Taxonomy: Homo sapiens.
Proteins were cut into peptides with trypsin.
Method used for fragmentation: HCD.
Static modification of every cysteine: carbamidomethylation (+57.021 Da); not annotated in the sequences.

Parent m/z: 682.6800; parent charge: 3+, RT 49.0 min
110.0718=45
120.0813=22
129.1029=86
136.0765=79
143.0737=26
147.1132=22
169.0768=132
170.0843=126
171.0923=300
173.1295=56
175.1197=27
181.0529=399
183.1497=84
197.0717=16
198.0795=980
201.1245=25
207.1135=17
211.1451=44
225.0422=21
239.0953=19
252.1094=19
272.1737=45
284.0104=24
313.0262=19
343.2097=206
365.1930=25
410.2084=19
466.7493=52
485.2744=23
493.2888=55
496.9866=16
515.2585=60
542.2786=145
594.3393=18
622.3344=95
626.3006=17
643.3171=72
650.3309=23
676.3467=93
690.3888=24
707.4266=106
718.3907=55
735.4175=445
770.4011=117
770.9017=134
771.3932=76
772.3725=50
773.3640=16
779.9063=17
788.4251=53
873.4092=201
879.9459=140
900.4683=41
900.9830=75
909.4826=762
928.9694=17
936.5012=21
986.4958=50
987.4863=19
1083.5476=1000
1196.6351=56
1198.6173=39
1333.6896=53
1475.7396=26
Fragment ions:
mz,ion
1083.5476,y10
909.4826,y16^2+
343.2097,y3
873.4092,y8
542.2786,y10^2+
183.1497,internal IP-CO
643.3171,y6
515.2585,y5
1196.6351,y11
493.2888,internal KNHI
788.4251,y14^2+
1333.6896,y12
986.4958,y9
110.0718,imm(H)
272.1737,y2
211.1451,internal IP
900.4683,y16-H2O^2+
175.1197,y1
365.1930,internal NHI
485.2744,internal LEKN
252.1094,internal NH
779.9063,y14-NH3^2+
Peptide call: (ac)-WLEKNHIPITEQGDAPR
Posterior probability: 0.90
Mods: acetylation on the N-terminus | Formula: C91H140N26O28 | Theoretical neutral mass: 2045.0330 Da | Precursor error: -7.3 ppm | Intensity explained: 43% | Backbone bonds with an ion: 12 of 16 | Stretches of unproven order: L2-E3, K4-N5, T10-E11, G13-D14